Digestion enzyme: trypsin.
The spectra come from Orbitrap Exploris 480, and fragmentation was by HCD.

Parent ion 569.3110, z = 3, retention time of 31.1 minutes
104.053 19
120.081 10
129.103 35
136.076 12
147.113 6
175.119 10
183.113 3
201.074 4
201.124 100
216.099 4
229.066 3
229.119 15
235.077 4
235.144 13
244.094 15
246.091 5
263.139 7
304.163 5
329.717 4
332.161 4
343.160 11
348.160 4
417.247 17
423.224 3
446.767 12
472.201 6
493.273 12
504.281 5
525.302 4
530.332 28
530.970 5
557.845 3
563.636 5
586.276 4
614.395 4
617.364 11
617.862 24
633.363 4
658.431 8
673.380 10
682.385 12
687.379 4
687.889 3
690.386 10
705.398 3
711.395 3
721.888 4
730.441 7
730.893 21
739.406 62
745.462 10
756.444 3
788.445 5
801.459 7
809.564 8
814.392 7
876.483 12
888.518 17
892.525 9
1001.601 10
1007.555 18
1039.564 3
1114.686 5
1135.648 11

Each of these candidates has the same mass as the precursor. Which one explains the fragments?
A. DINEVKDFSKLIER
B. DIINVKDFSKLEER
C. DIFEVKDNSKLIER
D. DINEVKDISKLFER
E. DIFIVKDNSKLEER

A.

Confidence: 99%
Annotation: 175.12 [y1], 304.16 [y2], 417.25 [y3], 530.33 [y4], 658.43 [y5], 329.72 [y5 2+], 745.46 [y6], 892.53 [y7], 446.77 [y7 2+], 1007.56 [y8], 504.28 [y8 2+], 1135.65 [y9], 617.86 [y10 2+], 682.39 [y11 2+], 739.41 [y12 2+], 493.27 [y12 3+], 530.97 [y13 3+], 229.12 [b2], 343.16 [b3], 472.20 [b4], 814.39 [b7], 673.38 [y11-H2O 2+], 730.89 [y12-NH3 2+], 201.12 [a2], 563.64 [precursor-NH3 3+], 216.10 [internal NE-CO], 244.09 [internal NE], 120.08 [imm. F]